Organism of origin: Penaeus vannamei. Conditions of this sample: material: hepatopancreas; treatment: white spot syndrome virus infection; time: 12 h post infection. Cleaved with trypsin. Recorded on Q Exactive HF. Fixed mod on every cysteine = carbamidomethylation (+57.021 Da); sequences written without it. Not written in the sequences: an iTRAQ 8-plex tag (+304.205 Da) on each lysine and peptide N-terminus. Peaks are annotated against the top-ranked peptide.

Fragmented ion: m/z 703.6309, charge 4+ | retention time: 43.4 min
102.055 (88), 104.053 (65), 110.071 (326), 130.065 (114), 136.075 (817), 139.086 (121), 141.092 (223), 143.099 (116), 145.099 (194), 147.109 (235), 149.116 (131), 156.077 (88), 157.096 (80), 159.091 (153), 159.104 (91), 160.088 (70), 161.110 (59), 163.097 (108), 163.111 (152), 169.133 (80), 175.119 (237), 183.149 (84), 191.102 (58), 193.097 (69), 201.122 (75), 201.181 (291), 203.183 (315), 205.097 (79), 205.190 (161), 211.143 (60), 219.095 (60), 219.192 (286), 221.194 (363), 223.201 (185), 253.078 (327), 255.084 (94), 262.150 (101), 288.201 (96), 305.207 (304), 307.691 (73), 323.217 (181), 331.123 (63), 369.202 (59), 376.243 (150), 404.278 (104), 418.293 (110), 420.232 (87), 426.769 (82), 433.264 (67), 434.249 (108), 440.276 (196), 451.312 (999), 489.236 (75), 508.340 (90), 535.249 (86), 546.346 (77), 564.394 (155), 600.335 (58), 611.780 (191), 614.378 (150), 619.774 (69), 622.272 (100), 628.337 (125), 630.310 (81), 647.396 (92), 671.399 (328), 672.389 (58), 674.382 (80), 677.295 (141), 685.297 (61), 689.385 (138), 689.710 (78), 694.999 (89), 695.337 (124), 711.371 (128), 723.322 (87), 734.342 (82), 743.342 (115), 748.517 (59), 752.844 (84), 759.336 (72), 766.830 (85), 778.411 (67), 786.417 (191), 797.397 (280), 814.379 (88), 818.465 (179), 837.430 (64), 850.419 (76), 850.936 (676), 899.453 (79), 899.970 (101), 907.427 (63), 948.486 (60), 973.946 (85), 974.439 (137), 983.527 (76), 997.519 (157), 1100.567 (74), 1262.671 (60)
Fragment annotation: 451.31 y1 | 614.38 y2 | 307.69 y2^2 | 671.40 y3 | 818.47 y4 | 376.24 b1 | 433.26 b2 | 546.35 b3 | 647.40 b4 | 786.42 b12^2 | 850.94 b13^2 | 899.45 b14^2 | 997.52 b16^2 | 102.06 immonium E | 136.08 immonium Y | 305.21 intact tag
Possible identities:
* AGLTVNVEDRPDEPPVFGYK | 99%
Modifications: only the fixed ones; Calculated mass: 2810.5064 Da; Explained intensity: 31%; Bond coverage: 11 of 19; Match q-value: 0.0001; From protein: Cadherin domain-containing protein (C7M84_013426, A0A423SW38); Neutral mass: 2810.494 Da; Termini: one end was not made by the enzyme